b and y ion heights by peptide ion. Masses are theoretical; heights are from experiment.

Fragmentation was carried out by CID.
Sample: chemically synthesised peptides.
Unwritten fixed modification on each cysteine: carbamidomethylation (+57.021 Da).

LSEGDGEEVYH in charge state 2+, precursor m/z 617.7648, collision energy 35
201.123	230	b2
319.140	310	y2
330.166	150	b3
387.187	50	b4
418.208	350	y3
424.675	30	y7²⁺
453.185	20	y8²⁺
502.214	370	b5
517.707	689	y9²⁺
547.251	999	y4
559.236	240	b6
561.223	999	y10²⁺
676.294	100	y5
688.278	20	b7
733.315	919	y6
817.321	120	b8
848.342	330	y7
905.364	859	y8
916.389	110	b9
1034.406	539	y9
1121.438	370	y10

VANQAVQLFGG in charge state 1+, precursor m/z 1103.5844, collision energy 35
413.214	10	b4
484.251	20	b5
521.272	10	y5
583.320	10	b6
691.377	40	y7
711.378	220	b7
824.462	360	b8
971.531	999	b9
1028.552	559	b10

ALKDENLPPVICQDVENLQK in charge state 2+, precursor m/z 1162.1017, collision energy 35
428.250	20	b4
502.298	40	y4
557.293	110	b5
631.341	20	y5
671.336	30	b6
730.409	60	y6
739.887	30	b13²⁺
770.395	20	y13²⁺
784.420	260	b7
845.436	30	y7
846.935	10	b15²⁺
881.473	40	b8
911.456	20	b16²⁺
948.480	10	y16²⁺
968.478	20	b17²⁺
973.495	30	y8
978.525	80	b9
1005.994	30	y17²⁺
1025.020	30	b18²⁺
1070.041	60	y18²⁺
1077.594	140	b10
1089.049	110	b19²⁺
1126.583	40	y19²⁺
1133.526	150	y9
1190.678	80	b11
1246.610	210	y10
1345.678	60	y11
1350.709	10	b12
1442.731	80	y12
1478.767	20	b13
1539.784	999	y13
1593.794	50	b14
1652.868	50	y14
1692.863	20	b15
1766.911	20	y15
1821.905	40	b16
1895.953	20	y16
1935.948	10	b17

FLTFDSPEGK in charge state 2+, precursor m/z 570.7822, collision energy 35
204.134	41	y2
261.160	301	b2
362.207	137	b3
390.182	27	y7²⁺
430.230	82	y4
440.706	110	y8²⁺
509.276	14	b4
517.262	178	y5
624.303	82	b5
632.289	246	y6
711.335	27	b6
779.357	315	y7
808.388	55	b7
880.405	999	y8
937.430	41	b8
993.489	27	y9
994.452	27	b9

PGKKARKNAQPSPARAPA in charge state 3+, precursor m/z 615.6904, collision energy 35
187.108	30	y2
283.176	70	b3
383.756	130	b7²⁺
440.777	20	b8²⁺
476.296	120	b9²⁺
483.262	30	y10²⁺
485.283	100	y5
540.325	759	b10²⁺
582.336	330	y6
588.852	120	b11²⁺
604.331	70	y12²⁺
632.368	140	b12²⁺
638.410	30	b6
669.368	150	y7
680.894	10	b13²⁺
682.381	20	y13²⁺
717.900	400	y14²⁺
766.421	999	y8
781.947	400	y15²⁺
794.463	70	b15²⁺
829.982	20	b16²⁺
845.995	50	y16²⁺
874.506	90	y17²⁺
880.548	50	b8
894.479	30	y9
951.585	20	b9
965.516	40	y10
1079.559	160	y11

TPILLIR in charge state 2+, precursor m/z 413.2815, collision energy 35
175.119	40	y1
199.108	240	b2
288.203	140	y2
312.192	200	b3
314.231	140	y5²⁺
362.758	999	y6²⁺
401.287	500	y3
425.276	90	b4
514.371	639	y4
538.360	60	b5
627.455	579	y5
651.444	30	b6
724.508	50	y6

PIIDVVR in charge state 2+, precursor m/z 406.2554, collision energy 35
175.119	30	y1
211.144	290	b2
274.187	20	y2
324.228	50	b3
373.256	90	y3
439.255	50	b4
488.283	230	y4
538.324	10	b5
601.367	999	y5
714.451	90	y6